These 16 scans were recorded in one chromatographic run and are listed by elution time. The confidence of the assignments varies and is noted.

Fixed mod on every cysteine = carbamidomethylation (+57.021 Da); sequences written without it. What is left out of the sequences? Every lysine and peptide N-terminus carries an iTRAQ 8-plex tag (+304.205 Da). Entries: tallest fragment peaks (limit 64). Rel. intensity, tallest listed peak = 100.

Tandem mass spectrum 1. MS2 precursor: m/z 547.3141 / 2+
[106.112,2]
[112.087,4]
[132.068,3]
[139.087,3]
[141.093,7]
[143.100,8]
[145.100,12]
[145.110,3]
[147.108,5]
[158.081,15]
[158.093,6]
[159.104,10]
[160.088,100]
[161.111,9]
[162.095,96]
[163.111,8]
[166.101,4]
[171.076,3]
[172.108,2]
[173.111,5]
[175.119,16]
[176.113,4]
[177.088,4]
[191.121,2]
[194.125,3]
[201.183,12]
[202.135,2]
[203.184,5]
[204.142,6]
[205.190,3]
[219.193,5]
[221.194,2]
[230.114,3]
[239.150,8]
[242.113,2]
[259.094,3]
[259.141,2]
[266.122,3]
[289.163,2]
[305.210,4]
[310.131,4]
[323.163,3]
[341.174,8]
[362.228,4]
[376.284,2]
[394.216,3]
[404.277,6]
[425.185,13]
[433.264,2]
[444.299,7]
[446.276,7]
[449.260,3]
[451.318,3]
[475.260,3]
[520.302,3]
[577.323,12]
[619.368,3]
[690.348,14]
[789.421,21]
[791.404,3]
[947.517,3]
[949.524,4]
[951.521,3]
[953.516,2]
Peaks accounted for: 175.119 = y_1 +R; 475.260 = y_4 +AQT; 690.348 = y_7 +GSA; 404.277 = b_1 +V; 619.368 = b_4 +GSA; 158.093 = y_1-NH3; 259.141 = y_2-NH3; 376.284 = a_1; 112.087 = R-NH3 immonium; 305.210 = whole tag
Assignment: VGSAAQTR
Confidence: 90%
Could also be: nothing close
Mods: only the fixed ones; Calculated monoisotopic mass: 1092.6194 Da; Bond coverage: 3 of 7; Protein: ATP synthase F(1) complex subunit alpha, mitochondrial (ATP5F1A, P25705); Residues whose order the peaks leave open: G2-A4, A5-T7

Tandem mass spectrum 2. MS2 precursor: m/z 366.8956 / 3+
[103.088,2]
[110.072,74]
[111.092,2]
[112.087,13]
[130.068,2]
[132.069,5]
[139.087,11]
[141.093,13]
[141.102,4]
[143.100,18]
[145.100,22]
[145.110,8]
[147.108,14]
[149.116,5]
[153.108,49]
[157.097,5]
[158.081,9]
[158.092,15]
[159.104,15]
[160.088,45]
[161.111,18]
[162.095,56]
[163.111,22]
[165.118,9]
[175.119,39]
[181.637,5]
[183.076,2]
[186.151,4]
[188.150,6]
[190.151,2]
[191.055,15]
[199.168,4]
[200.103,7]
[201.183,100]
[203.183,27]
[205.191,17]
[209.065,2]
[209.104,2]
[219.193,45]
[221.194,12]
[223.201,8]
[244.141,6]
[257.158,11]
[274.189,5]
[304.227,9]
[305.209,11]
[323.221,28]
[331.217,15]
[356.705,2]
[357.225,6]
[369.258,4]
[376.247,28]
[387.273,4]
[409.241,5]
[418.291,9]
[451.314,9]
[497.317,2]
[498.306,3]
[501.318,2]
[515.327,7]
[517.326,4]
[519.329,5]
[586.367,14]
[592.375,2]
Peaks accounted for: 175.119 = y_1 +R; 274.189 = y_2 +V; 387.273 = y_3 +L; 515.327 = y_4 +Q; 586.367 = y_5 +A; 376.247 = b_1 +A; 257.158 = b_2^2 +H; 356.705 = b_4^2 +AQ; 158.092 = y_1-NH3; 497.317 = y_4-H2O; 498.306 = y_4-NH3; 110.072 = H immonium; 112.087 = R-NH3 immonium
Assignment: AHAQLVR
Confidence: 99%
Could also be: nothing close
Mods: only the fixed ones; Calculated monoisotopic mass: 1097.6612 Da; Bond coverage: 6 of 6; Protein: Guanine nucleotide-binding protein G(q) subunit alpha (GNAQ, P50148); Residues whose order the peaks leave open: none

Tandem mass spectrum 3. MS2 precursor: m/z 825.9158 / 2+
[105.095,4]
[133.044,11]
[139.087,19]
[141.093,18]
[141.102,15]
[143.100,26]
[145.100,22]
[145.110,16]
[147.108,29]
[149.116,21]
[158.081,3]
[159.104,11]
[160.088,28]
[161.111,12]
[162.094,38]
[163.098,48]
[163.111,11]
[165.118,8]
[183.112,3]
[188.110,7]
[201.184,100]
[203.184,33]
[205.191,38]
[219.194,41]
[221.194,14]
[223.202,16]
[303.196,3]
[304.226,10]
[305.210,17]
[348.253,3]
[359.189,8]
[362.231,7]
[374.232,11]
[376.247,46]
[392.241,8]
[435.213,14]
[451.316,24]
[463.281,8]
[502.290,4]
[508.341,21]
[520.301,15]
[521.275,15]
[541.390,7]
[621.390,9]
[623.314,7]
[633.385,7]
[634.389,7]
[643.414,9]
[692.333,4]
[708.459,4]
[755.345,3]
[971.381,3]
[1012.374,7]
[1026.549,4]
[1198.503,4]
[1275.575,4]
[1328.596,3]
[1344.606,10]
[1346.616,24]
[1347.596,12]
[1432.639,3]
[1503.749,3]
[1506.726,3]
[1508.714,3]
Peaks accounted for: 451.316 = y_1 +K; 508.341 = y_2 +G; 708.459 = y_4 +SL; 1275.575 = y_8; 376.247 = b_1 +A; 463.281 = b_2 +S; 623.314 = b_3 +C; 348.253 = a_1; 133.044 = C(cam) immonium; 305.210 = whole tag
Assignment: ASCCCSLGK
Confidence: 90%
Could also be: nothing close
Mods: only the fixed ones; Calculated monoisotopic mass: 1649.8149 Da; Bond coverage: 6 of 8; Protein: Fibrillin-1 (FBN1, P35555); Residues whose order the peaks leave open: S6-L7

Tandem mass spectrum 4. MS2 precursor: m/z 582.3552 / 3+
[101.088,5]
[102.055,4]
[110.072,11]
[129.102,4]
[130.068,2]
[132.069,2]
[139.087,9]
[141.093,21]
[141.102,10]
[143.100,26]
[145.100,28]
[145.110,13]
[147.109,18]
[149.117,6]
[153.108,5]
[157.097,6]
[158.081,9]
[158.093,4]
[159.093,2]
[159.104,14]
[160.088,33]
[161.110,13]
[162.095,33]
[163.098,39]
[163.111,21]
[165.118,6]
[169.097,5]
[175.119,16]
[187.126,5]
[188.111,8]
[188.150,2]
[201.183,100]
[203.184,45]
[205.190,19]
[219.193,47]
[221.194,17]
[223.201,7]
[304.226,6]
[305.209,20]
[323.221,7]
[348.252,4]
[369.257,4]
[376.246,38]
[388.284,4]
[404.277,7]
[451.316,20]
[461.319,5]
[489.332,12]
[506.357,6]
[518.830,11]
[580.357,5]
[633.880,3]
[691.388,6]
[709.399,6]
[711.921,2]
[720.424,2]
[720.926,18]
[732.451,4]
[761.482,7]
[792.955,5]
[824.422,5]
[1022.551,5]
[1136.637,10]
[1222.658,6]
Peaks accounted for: 451.316 = y_1 +K; 580.357 = y_2 +E; 709.399 = y_3 +E; 824.422 = y_4 +D; 376.246 = b_1 +A; 489.332 = b_2 +L; 461.319 = b_3^2 +K; 518.830 = b_4^2 +D; 691.388 = y_3-H2O; 348.252 = a_1; 102.055 = E immonium; 305.209 = whole tag
Assignment: ALKDEEK
Confidence: 90%
Could also be: nothing close
Mods: only the fixed ones; Calculated monoisotopic mass: 1744.0499 Da; Bond coverage: 6 of 6; Residues whose order the peaks leave open: none

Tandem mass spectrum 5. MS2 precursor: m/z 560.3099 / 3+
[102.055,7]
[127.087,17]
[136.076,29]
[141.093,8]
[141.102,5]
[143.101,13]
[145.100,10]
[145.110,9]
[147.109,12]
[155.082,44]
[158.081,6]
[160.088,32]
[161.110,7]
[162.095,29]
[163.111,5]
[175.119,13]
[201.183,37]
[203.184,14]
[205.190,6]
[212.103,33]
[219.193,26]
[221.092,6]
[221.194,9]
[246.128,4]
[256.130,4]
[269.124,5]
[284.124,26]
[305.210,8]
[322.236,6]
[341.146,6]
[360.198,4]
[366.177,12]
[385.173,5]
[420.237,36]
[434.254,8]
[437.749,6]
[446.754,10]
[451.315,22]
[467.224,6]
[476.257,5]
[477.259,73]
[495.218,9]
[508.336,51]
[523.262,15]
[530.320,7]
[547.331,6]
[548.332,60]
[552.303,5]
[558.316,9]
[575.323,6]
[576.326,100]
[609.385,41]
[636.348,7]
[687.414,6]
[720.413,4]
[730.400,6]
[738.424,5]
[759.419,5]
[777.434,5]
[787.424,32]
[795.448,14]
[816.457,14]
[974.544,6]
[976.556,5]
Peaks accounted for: 451.315 = y_1 +K; 508.336 = y_2 +G; 609.385 = y_3 +T; 738.424 = y_4 +E; 795.448 = y_5 +G; 446.754 = y_6^2 +P; 552.303 = y_9^2 +PGG; 420.237 = b_1 +D; 477.259 = b_2 +G; 576.326 = b_3 +V; 730.400 = b_5 +PG; 787.424 = b_6 +G; 720.413 = y_4-H2O; 777.434 = y_5-H2O; 437.749 = y_6-H2O^2; 558.316 = b_3-H2O; 548.332 = a_3; 127.087 = internal PG-CO; 155.082 = internal PG; 212.103 = internal PGG; 269.124 = internal GGPG; 284.124 = internal PGE; 341.146 = internal GPGE; 366.177 = internal PGGPG; 495.218 = internal PGGPGE; 102.055 = E immonium; 305.210 = whole tag
Assignment: DGVPGGPGETGK
Confidence: 99%
Could also be: nothing close
Mods: only the fixed ones; Calculated monoisotopic mass: 1677.9147 Da; Bond coverage: 10 of 11; Protein: Collagen alpha-3(VI) chain (COL6A3, P12111); Residues whose order the peaks leave open: P4-G5

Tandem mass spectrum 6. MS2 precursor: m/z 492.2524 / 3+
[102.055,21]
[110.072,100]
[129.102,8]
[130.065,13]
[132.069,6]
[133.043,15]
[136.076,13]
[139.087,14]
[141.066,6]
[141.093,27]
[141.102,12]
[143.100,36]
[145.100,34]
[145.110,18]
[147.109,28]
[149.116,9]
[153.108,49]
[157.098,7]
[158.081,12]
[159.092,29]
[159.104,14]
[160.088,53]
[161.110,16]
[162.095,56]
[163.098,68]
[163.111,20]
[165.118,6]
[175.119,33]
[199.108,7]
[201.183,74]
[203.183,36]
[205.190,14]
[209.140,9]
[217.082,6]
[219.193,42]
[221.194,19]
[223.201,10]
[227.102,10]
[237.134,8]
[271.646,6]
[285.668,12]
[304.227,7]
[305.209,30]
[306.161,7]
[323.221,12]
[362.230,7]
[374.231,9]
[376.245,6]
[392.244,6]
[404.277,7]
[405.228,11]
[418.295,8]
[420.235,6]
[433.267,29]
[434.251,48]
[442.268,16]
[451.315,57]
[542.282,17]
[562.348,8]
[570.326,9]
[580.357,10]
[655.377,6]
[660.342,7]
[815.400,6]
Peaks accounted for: 175.119 = y_1 +R; 306.161 = y_2 +M; 405.228 = y_3 +V; 542.282 = y_4 +H; 271.646 = y_4^2; 655.377 = y_5 +I; 815.400 = y_6 +C; 434.251 = b_1 +E; 660.342 = b_3 +PE; 102.055 = E immonium; 110.072 = H immonium; 133.043 = C(cam) immonium
Assignment: EPECIHVMR
Confidence: 99%
Could also be: nothing close
Mods: only the fixed ones; Calculated monoisotopic mass: 1473.7375 Da; Bond coverage: 7 of 8; Protein: Heat shock 70 kDa protein 12A (HSPA12A, O43301); Residues whose order the peaks leave open: P2-E3

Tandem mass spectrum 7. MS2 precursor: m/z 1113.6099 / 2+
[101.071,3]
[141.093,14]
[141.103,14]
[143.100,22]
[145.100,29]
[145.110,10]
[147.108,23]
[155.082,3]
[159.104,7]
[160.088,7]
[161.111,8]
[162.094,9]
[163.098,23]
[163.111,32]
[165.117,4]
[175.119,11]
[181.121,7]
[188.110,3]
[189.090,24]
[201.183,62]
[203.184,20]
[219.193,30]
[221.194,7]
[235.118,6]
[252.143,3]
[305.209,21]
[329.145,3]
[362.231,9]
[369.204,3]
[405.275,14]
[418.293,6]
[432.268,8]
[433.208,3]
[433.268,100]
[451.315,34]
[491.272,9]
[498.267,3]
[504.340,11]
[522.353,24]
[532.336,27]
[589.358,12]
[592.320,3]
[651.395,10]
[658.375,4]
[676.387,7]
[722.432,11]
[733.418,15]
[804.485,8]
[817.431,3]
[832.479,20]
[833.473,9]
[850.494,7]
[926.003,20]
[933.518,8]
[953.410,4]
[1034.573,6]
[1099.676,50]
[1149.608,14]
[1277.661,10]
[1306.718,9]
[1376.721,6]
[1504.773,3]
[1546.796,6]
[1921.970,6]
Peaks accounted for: 451.315 = y_1 +K; 522.353 = y_2 +A; 651.395 = y_3 +E; 722.432 = y_4 +A; 850.494 = y_5 +Q; 433.268 = b_1 +Q; 532.336 = b_2 +V; 589.358 = b_3 +G; 676.387 = b_4 +S; 733.418 = b_5 +G; 832.479 = b_6 +V; 933.518 = b_7 +T; 1034.573 = b_8 +T; 1149.608 = b_9 +D; 1277.661 = b_10 +Q; 1376.721 = b_11 +V; 1504.773 = b_12 +Q; 833.473 = y_5-NH3; 658.375 = b_4-H2O; 405.275 = a_1; 504.340 = a_2; 804.485 = a_6; 329.145 = internal QAE; 101.071 = Q immonium; 305.209 = whole tag
Assignment: QVGSGVTTDQVQAEAK
Confidence: 99%
Could also be: nothing close
Mods: only the fixed ones; Calculated monoisotopic mass: 2225.2113 Da; Bond coverage: 15 of 15; Residues whose order the peaks leave open: none

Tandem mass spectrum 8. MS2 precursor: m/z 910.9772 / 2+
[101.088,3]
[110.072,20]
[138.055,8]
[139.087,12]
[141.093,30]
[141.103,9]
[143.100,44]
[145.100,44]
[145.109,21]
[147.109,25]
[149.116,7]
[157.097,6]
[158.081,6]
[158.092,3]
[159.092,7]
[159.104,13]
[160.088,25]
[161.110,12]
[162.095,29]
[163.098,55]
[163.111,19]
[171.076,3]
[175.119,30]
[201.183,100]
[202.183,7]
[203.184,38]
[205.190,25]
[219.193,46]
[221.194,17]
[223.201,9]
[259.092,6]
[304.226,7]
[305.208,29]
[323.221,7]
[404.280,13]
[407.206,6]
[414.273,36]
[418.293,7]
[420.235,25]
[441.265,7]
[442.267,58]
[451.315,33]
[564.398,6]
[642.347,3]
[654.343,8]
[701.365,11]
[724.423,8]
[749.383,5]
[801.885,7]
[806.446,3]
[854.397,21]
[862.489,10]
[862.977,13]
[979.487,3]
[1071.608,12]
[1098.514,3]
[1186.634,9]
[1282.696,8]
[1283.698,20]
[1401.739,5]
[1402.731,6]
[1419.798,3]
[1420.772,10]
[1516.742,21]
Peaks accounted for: 175.119 = y_1 +R; 407.206 = y_3 +MT; 854.397 = y_6 +NFW; 1401.739 = y_8 +KD; 701.365 = y_8^2; 420.235 = b_1 +D; 158.092 = y_1-NH3; 159.092 = W immonium; 1402.731 = y_8 13C
Assignment: DKDNFWMTR
Confidence: 90%
Could also be: nothing close
Mods: only the fixed ones; Calculated monoisotopic mass: 1819.9501 Da; Bond coverage: 4 of 8; Protein: Actin-related protein 2 (ACTR2, P61160); Residues whose order the peaks leave open: K2-D3, N4-W6, M7-T8

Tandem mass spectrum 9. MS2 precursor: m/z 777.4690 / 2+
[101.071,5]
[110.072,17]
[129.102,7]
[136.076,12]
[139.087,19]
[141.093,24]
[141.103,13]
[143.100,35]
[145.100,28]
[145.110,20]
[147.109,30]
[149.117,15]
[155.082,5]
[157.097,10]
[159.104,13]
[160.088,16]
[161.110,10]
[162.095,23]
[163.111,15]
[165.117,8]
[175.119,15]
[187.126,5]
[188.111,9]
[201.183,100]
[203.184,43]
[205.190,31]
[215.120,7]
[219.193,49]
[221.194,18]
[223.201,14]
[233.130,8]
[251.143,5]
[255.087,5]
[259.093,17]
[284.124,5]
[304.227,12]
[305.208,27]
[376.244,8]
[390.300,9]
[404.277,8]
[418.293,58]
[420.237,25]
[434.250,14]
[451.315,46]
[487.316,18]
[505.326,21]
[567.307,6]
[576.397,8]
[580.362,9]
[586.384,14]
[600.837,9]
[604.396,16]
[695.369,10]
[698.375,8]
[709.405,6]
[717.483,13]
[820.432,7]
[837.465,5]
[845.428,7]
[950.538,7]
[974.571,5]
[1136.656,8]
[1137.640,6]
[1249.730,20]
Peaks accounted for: 451.315 = y_1 +K; 580.362 = y_2 +E; 709.405 = y_3 +E; 837.465 = y_4 +Q; 950.538 = y_5 +L; 1136.656 = y_7 +SV; 418.293 = b_1 +L; 505.326 = b_2 +S; 604.396 = b_3 +V; 717.483 = b_4 +L; 974.571 = b_6 +QE; 820.432 = y_4-NH3; 487.316 = b_2-H2O; 586.384 = b_3-H2O; 390.300 = a_1; 576.397 = a_3; 101.071 = Q immonium
Assignment: LSVLQEEK
Confidence: 80%
Could also be: ISVLQEEK - 15%

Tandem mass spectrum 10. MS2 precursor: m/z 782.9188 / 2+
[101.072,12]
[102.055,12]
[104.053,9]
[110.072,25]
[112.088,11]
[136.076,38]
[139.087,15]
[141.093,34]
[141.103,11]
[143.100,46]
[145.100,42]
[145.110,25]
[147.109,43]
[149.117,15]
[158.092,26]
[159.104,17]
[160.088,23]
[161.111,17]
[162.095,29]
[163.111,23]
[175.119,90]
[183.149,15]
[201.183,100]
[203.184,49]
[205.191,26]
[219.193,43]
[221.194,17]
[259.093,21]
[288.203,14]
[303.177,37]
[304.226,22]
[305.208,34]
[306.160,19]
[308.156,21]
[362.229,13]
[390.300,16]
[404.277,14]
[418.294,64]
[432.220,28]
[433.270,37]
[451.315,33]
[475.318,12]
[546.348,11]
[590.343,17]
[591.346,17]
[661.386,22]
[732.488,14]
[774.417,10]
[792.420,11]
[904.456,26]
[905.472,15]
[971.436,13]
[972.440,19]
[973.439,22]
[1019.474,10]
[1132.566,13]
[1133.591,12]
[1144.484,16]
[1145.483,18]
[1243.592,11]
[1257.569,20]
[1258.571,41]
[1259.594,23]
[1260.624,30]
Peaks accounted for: 175.119 = y_1 +R; 303.177 = y_2 +Q; 432.220 = y_3 +E; 904.456 = y_7; 1019.474 = y_8 +D; 1132.566 = y_9 +L; 433.270 = b_1 +Q; 546.348 = b_2 +L; 661.386 = b_3 +D; 792.420 = b_4 +M; 158.092 = y_1-NH3; 101.072 = Q immonium; 102.055 = E immonium; 104.053 = M immonium; 112.088 = R-NH3 immonium
Assignment: QLDMILDEQR
Confidence: 99%
Could also be: nothing close
Mods: only the fixed ones; Calculated monoisotopic mass: 1563.8233 Da; Bond coverage: 7 of 9; Protein: Protein ERGIC-53 (LMAN1, P49257); Residues whose order the peaks leave open: I5-D7

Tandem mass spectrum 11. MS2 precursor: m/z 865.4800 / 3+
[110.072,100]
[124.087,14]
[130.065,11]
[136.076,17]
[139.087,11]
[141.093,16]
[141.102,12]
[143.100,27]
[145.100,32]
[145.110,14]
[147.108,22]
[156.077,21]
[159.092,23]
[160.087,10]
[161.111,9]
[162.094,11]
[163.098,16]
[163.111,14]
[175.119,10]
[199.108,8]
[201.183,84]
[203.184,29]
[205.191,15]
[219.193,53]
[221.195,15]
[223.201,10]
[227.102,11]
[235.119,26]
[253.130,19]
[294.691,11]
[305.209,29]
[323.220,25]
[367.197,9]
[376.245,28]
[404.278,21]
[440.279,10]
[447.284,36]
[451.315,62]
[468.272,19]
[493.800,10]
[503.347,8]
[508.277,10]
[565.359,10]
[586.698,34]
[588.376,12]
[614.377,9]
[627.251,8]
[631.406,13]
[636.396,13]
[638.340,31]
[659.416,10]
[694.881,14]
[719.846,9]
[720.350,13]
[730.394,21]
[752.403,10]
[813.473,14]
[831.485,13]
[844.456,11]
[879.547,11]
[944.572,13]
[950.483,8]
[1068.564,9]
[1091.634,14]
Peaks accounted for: 451.315 = y_1 +K; 565.359 = y_2 +N; 636.396 = y_3 +A; 752.403 = y_11^2; 376.245 = b_1 +A; 447.284 = b_2 +A; 831.485 = b_6; 944.572 = b_7 +L; 1091.634 = b_8 +F; 813.473 = b_6-H2O; 305.209 = whole tag
Assignment: AAPSVTLFPPSSEELQANK
Confidence: 90%
Could also be: nothing close
Mods: only the fixed ones; Calculated monoisotopic mass: 2593.4213 Da; Bond coverage: 8 of 18; Residues whose order the peaks leave open: P3-T6, P9-Q16

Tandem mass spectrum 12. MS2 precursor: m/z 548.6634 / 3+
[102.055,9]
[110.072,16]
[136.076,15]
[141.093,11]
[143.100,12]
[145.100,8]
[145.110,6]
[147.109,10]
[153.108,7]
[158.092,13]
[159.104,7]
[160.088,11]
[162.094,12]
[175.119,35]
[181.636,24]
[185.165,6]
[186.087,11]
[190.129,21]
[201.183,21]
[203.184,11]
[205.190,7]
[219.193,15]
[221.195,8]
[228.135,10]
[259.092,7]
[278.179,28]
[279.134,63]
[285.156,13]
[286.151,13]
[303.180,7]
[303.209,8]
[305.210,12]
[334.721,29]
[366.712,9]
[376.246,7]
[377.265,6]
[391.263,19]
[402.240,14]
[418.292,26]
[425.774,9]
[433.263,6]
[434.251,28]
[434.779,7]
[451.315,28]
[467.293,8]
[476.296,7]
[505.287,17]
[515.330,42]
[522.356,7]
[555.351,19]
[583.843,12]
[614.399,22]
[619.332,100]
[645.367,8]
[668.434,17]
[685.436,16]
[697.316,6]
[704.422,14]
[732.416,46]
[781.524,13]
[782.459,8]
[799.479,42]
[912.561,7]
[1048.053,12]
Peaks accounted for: 175.119 = y_1 +R; 303.180 = y_2 +Q; 402.240 = y_3 +V; 515.330 = y_4 +I; 614.399 = y_5 +V; 685.436 = y_6 +A; 799.479 = y_7 +N; 912.561 = y_8 +L; 434.251 = b_1 +E; 505.287 = b_2 +A; 619.332 = b_3 +N; 732.416 = b_4 +L; 158.092 = y_1-NH3; 286.151 = y_2-NH3; 782.459 = y_7-NH3; 704.422 = a_4; 285.156 = internal NAV; 102.055 = E immonium
Assignment: EANLLNAVIVQR
Confidence: 99%
Could also be: nothing close
Mods: only the fixed ones; Calculated monoisotopic mass: 1642.9673 Da; Bond coverage: 11 of 11; Protein: NSFL1 cofactor p47 (NSFL1C, Q9UNZ2); Residues whose order the peaks leave open: none

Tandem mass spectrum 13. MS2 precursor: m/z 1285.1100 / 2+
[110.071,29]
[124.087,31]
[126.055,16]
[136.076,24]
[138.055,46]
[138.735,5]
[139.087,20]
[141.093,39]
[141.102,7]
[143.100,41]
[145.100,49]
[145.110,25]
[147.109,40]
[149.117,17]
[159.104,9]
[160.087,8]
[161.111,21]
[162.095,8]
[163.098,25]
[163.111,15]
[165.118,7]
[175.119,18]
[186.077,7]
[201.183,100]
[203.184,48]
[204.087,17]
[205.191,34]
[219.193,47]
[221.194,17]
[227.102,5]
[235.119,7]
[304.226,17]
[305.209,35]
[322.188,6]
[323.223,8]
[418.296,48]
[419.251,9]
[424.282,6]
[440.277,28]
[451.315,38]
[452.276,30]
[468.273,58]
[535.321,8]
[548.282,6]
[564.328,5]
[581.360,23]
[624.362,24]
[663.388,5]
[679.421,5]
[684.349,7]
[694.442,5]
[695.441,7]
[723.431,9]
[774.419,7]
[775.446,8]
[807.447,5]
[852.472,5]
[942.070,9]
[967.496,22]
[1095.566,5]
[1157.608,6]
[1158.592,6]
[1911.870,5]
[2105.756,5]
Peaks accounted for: 451.315 = y_1 +K; 452.276 = b_1 +F; 624.362 = b_3 +TA; 723.431 = b_4 +V; 852.472 = b_5 +E; 967.496 = b_6 +D; 1095.566 = b_7 +Q; 535.321 = b_2-H2O; 424.282 = a_1; 136.076 = Y immonium; 305.209 = whole tag
Assignment: FTAVEDQYYCVDCYK
Confidence: 90%
Could also be: nothing close
Mods: only the fixed ones; Calculated monoisotopic mass: 2568.2126 Da; Bond coverage: 7 of 14; Protein: Four and a half LIM domains protein 1 (FHL1, Q13642); Residues whose order the peaks leave open: T2-A3, Y8-Y14

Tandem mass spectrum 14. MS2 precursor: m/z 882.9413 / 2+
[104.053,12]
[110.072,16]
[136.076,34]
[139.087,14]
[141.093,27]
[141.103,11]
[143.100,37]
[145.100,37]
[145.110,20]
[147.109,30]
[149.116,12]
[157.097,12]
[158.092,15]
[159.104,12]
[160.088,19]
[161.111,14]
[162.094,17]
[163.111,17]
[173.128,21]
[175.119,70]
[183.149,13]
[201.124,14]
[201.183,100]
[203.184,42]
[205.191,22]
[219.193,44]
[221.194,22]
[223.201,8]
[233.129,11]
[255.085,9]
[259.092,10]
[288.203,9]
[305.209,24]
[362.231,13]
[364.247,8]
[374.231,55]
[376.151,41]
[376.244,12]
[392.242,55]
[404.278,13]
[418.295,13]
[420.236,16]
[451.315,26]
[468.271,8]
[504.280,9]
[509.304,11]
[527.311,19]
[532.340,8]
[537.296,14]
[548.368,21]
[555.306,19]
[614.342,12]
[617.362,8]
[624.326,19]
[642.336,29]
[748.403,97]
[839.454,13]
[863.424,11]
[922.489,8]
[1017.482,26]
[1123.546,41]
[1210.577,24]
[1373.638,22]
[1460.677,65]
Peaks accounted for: 175.119 = y_1 +R; 288.203 = y_2 +I; 504.280 = y_4 +ES; 617.362 = y_5 +L; 748.403 = y_6 +M; 863.424 = y_7 +D; 1123.546 = y_9 +PY; 1210.577 = y_10 +S; 1373.638 = y_11 +Y; 392.242 = b_1 +S; 555.306 = b_2 +Y; 642.336 = b_3 +S; 1017.482 = b_6 +PYD; 158.092 = y_1-NH3; 537.296 = b_2-H2O; 624.326 = b_3-H2O; 364.247 = a_1; 527.311 = a_2; 614.342 = a_3; 376.151 = internal PYD; 104.053 = M immonium; 136.076 = Y immonium
Assignment: SYSPYDMLESIR
Confidence: 99%
Could also be: nothing close
Mods: only the fixed ones; Calculated monoisotopic mass: 1763.8707 Da; Bond coverage: 9 of 11; Residues whose order the peaks leave open: P4-Y5, E9-S10

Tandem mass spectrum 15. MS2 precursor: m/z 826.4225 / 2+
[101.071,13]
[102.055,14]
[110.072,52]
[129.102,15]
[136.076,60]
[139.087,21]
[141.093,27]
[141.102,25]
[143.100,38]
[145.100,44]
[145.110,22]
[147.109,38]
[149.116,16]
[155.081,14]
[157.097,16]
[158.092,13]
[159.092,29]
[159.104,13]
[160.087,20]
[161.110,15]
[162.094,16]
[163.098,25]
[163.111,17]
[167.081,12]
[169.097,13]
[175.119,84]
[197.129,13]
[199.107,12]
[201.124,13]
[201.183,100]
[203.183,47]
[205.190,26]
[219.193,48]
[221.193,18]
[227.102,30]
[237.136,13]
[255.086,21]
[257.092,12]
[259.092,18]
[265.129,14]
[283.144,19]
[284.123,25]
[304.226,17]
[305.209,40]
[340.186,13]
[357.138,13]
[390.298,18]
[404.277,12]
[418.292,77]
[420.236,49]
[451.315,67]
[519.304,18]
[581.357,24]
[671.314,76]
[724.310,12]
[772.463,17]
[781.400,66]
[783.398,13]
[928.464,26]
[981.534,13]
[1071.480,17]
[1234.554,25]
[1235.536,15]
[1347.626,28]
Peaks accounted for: 175.119 = y_1 +R; 671.314 = y_5; 1071.480 = y_8 +WVD; 1234.554 = y_9 +Y; 418.292 = b_1 +L; 581.357 = b_2 +Y; 981.534 = b_5 +WVD; 158.092 = y_1-NH3; 390.298 = a_1; 136.076 = Y immonium; 159.092 = W immonium
Assignment: LYWVDAFYDR
Confidence: 90%
Could also be: nothing close
Mods: only the fixed ones; Calculated monoisotopic mass: 1650.8349 Da; Bond coverage: 4 of 9; Protein: Prolow-density lipoprotein receptor-related protein 1 (LRP1, Q07954); Residues whose order the peaks leave open: W3-D5, A6-D9

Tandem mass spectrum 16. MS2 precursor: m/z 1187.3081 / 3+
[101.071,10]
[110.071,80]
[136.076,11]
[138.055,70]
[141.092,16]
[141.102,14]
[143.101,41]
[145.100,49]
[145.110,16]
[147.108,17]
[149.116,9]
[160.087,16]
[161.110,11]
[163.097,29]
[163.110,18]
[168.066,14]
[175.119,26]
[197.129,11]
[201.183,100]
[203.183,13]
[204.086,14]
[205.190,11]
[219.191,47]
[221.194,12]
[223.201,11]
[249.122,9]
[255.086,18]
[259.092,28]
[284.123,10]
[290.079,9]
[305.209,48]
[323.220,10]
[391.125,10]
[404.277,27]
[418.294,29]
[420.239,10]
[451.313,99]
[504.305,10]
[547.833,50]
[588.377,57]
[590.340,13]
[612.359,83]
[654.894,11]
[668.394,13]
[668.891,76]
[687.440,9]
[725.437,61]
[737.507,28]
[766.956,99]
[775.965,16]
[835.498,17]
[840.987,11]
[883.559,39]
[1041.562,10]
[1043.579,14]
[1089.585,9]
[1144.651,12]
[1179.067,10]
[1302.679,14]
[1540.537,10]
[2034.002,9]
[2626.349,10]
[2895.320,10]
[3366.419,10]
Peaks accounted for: 451.313 = y_1 +K; 588.377 = y_2 +H; 687.440 = y_3 +V; 883.559 = y_5 +PV; 1043.579 = y_6 +C; 1144.651 = y_7 +T; 1302.679 = y_9 +SA; 737.507 = b_1 +K; 547.833 = b_4^2 +IED; 612.359 = b_5^2 +E; 668.891 = b_6^2 +L; 725.437 = b_7^2 +I; 775.965 = b_8^2 +T; 766.956 = b_8-H2O^2; 840.987 = b_9-NH3^2; 197.129 = internal PV; 249.122 = internal TF; 290.079 = internal CE; 391.125 = internal CET; 110.071 = H immonium; 305.209 = whole tag
Assignment: KIEDELITFVCETASATCPVVHK
Confidence: 99%
Could also be: nothing close
Mods: only the fixed ones; Calculated monoisotopic mass: 3558.9194 Da; Bond coverage: 13 of 22; Protein: Collagen alpha-1(XIV) chain (COL14A1, Q05707); Residues whose order the peaks leave open: I2-D4, F9-A14, S15-A16, P19-V20

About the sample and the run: Sample species: Homo sapiens. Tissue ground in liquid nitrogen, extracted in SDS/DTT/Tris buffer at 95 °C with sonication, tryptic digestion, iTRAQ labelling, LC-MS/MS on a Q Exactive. Recorded for this sample: material: uterosacral ligament connective tissue. The digest was prepared with trypsin. Instrument | Q Exactive.